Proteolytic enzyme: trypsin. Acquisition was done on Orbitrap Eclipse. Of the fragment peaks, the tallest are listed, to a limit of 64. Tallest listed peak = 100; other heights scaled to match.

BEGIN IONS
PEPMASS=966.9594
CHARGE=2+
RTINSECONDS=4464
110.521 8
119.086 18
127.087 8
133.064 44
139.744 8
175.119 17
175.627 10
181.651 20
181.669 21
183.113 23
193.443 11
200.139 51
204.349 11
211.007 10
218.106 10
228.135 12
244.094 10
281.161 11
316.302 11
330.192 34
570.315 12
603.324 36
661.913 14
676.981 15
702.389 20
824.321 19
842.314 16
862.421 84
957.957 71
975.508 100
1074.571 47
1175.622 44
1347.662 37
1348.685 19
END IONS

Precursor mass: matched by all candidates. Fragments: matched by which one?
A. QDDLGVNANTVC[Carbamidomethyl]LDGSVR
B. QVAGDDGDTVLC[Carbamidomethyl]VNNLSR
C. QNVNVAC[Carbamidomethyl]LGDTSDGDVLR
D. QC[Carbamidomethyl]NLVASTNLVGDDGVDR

B, that is, QVAGDDGDTVLC[Carbamidomethyl]VNNLSR.

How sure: 99%
Assigned peaks: y1 = 175.119, a2 = 200.139, b2 = 228.135, internal AGD = 244.094, b3-H2O = 281.161, y5 = 603.324, y6 = 702.389, b9-NH3 = 842.314, y7 = 862.421, prec-H2O^2 = 957.957, y8 = 975.508, y9 = 1074.571, y10 = 1175.622, y12 = 1347.662